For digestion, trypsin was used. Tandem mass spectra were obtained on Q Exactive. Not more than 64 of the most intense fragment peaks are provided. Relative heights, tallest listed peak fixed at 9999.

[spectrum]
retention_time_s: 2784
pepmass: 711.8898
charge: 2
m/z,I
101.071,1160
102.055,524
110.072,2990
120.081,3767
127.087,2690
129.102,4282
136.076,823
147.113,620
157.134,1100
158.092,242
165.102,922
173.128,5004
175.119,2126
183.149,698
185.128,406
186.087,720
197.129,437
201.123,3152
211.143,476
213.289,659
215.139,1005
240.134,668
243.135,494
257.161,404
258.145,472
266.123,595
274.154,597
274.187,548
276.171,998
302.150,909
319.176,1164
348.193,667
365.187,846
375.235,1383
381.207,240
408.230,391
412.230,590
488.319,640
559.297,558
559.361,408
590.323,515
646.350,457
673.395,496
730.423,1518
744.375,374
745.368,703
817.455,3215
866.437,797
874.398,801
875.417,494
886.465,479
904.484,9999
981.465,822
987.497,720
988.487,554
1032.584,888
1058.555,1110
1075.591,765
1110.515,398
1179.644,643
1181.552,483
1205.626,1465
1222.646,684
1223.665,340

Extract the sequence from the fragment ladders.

Converting the precursor at m/z 711.8898 (2+) to neutral mass gives 1421.765 Da.

y series from the C-terminal end, starting value H2O + H+ (19.018):
y1 175.119: +156.101 = R
y2 274.187: +99.068 = V
y3 375.235: +101.048 = T
y4 488.319: +113.084 = L/I
y5 559.361: +71.042 = A
y6 673.395: +114.034 = N
y7 730.423: +57.028 = G
y8 817.455: +87.032 = S
y9 904.484: +87.029 = S
y10 1075.591: +171.107 = K(+43.01)
y11 1222.646: +147.055 = F
MH+ exceeds the last y ion by 200.13, corresponding to perhaps L/I + S, or T + V (order unknown)

With a proton (1.007) as the starting point, the b ladder from the N-terminus reads:
b2 201.123: +200.116 = perhaps L/I + S, or T + V (order unknown)
b3 348.193: +147.070 = F

Sequence with mass gaps: [gap 200.116]FK[Carbamyl]SSGNALTVR. Any L could be I.

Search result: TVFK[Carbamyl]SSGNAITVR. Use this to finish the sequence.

TV weighs 200.116, for the gap of 200.116.
Calculated mass 1421.763 Da; observed 1421.765 Da.

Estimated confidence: fairly confident
What each peak is:
- y1, 175.119
- y2, 274.187
- y3, 375.235
- y4, 488.319
- y5, 559.361
- y6, 673.395
- y7, 730.423
- y8, 817.455
- y9, 904.484
- y10, 1075.591
- y11, 1222.646
- b2, 201.123
- b3, 348.193
- y1-17, 158.092
- y2-17, 257.161
- y9-18, 886.465
- y10-17, 1058.555
- y11-17, 1205.626
- a2, 173.128
- AI-28 internal, 157.134
- AI internal, 185.128
- NA internal, 186.087
- IT-18 internal, 197.129
- IT internal, 215.139
- FK[Carbamyl] internal, 319.176
- imm. F, 120.081